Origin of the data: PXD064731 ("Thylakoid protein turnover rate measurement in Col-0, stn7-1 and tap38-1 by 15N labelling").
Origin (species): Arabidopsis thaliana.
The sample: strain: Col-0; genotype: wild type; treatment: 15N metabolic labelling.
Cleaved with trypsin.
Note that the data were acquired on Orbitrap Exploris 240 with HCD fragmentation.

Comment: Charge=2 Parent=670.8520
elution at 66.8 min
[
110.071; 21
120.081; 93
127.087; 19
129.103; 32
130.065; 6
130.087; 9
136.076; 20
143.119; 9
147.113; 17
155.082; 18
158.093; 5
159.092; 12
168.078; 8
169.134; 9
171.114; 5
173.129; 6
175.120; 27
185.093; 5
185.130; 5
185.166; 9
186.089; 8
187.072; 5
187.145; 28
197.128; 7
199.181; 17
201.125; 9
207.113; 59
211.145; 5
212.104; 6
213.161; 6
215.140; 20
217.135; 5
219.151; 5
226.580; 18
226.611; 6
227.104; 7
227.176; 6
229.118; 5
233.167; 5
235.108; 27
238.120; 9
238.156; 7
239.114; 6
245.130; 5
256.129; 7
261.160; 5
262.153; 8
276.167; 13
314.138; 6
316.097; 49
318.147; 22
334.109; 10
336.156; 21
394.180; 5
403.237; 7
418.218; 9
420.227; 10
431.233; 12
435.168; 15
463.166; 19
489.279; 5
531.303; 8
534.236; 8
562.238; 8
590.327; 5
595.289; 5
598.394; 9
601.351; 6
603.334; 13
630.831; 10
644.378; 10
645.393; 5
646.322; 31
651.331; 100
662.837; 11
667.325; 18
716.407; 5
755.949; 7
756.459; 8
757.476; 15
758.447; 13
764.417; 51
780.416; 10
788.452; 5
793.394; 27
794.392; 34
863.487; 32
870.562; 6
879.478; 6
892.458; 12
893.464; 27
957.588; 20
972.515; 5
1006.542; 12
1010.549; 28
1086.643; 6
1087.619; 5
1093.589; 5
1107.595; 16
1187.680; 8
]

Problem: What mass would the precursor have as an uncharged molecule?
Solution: 1339.689 Da, obtained as 2 × (m/z − 1.00728).

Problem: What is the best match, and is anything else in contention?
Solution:
- SFTLVFPESWK	firm, 99%

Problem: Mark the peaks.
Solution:
imm(F): 120.081
y1-H2O: 129.103
y1-NH3: 130.087
y1: 147.113
imm(W): 159.092
a2: 207.113
b2: 235.108
int(PES): 314.138
b3-H2O: 318.147
b3: 336.156
y3: 420.227
b4-H2O: 431.233
y5: 646.322
y6: 793.394
y7: 892.458

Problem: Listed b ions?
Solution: b2 and b3.

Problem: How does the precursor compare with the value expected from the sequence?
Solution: theoretical_mz=670.8479; error=+6.1 ppm.

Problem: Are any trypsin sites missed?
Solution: No, none.

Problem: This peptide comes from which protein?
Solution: Trigger factor-like protein TIG, Chloroplastic (TIG, Q8S9L5), residues 329 to 339 (shared; other genes: 1).